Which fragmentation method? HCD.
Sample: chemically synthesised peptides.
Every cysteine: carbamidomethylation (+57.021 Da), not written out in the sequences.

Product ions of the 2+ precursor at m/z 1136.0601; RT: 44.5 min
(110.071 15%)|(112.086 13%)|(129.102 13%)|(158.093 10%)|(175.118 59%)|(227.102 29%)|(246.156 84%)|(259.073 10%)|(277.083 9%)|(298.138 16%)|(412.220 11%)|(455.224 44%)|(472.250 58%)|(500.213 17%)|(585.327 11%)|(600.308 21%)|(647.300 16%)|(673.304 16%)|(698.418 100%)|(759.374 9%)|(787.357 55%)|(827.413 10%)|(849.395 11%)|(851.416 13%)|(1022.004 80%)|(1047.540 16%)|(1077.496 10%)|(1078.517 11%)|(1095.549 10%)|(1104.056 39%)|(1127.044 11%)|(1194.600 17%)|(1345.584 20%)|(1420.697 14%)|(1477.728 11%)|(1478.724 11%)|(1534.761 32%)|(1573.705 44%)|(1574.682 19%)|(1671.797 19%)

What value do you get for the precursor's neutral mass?
2270.106 Da = 2 × (m/z − 1.00728).

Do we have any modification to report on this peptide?
None to report.

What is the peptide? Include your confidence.
LDSQRHGGPEFSFDLLPEAR, 99%

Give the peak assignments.
175.118 y_1 | 246.156 y_2 | 472.250 y_4 | 585.327 y_5 | 698.418 y_6 | 1047.540 y_9 | 1194.600 y_10 | 1420.697 y_12 | 1477.728 y_13 | 1534.761 y_14 | 1671.797 y_15 | 1022.004 y_18^2 | 600.308 b_5 | 851.416 b_8 | 1077.496 b_10 | 1573.705 b_14 | 787.357 b_14^2 | 158.093 y_1-NH3 | 455.224 y_4-NH3 | 759.374 y_14-NH3^2 | 827.413 y_15-H2O^2 | 298.138 b_3-H2O | 647.300 b_12-H2O^2 | 1127.044 precursor-H2O^2 | 227.102 internal PE | 110.071 imm. H | 112.086 imm. R-NH3 | 1478.724 y_13 13C

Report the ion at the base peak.
The ion observed at m/z 698.418 is y_6. It represents the last 6 residues (LLPEAR), charge 1+.

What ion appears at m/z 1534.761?
The m/z 1534.761 peak is y_14, meaning the last 14 residues (GGPEFSFDLLPEAR), charge 1+.

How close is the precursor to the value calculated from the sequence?
The computed m/z is 1136.0613; the error is therefore -1.0 ppm.